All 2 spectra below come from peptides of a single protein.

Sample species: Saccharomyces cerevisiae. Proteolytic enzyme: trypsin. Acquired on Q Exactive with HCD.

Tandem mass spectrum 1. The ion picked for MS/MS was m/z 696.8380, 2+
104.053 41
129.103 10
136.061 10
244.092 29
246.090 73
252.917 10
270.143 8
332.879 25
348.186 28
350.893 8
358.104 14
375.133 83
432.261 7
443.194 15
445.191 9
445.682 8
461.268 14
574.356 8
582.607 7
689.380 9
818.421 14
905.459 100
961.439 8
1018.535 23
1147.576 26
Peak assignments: y3 +NSK (348.186) | y4 +I (461.268) | y5 +I (574.356) | y6 +D (689.380) | y7 +E (818.421) | y8 +S (905.459) | y9 +I (1018.535) | y10 +E (1147.576) | b2 +MN (246.090) | b3 +E (375.133) | y1-H2O (129.103) | b3-NH3 (358.104) | NE internal (244.092) | ISED internal (445.191) | imm M (104.053)
What it could be:
* MNEISEDIINSK | 99%

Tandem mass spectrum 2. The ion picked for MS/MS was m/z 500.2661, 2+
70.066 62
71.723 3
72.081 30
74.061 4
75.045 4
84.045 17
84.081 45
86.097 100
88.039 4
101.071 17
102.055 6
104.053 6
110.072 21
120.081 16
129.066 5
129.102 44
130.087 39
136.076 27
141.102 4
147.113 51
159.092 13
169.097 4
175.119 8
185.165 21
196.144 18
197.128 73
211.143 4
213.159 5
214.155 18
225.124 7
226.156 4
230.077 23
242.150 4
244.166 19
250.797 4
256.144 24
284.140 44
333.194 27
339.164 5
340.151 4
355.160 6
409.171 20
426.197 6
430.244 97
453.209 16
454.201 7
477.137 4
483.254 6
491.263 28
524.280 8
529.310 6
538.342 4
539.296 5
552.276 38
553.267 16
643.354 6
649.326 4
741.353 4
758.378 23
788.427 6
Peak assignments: y1 +K (147.113) | y2 +W (333.194) | y3 +P (430.244) | y4 +V (529.310) | y5 +N (643.354) | y6 +D (758.378) | b2 +QL (242.150) | y1-H2O (129.102) | y1-NH3 (130.087) | y6-NH3 (741.353) | b2-NH3 (225.124) | b3-H2O (339.164) | b3-NH3 (340.151) | b4-H2O (453.209) | b5-H2O (552.276) | b5-NH3 (553.267) | b6-H2O (649.326) | a1 (101.071) | a2 (214.155) | prec-H2O 2+ (491.263) | VP internal (197.128) | DN internal (230.077) | PW-CO internal (256.144) | PW internal (284.140) | DNVP internal (426.197) | imm P (70.066) | imm V (72.081) | imm Q-NH3 (84.045) | imm K-NH3 (84.081) | imm L/I (86.097) | imm D (88.039) | imm W (159.092)
What it could be:
* QLDNVPWK | 99%

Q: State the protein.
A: Vacuolar membrane protein PEP3 (PEP3, P27801).

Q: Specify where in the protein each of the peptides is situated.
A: QLDNVPWK (423-430), MNEISEDIINSK (789-800).

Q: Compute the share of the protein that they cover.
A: Together they cover 20 out of 918 residues (2%).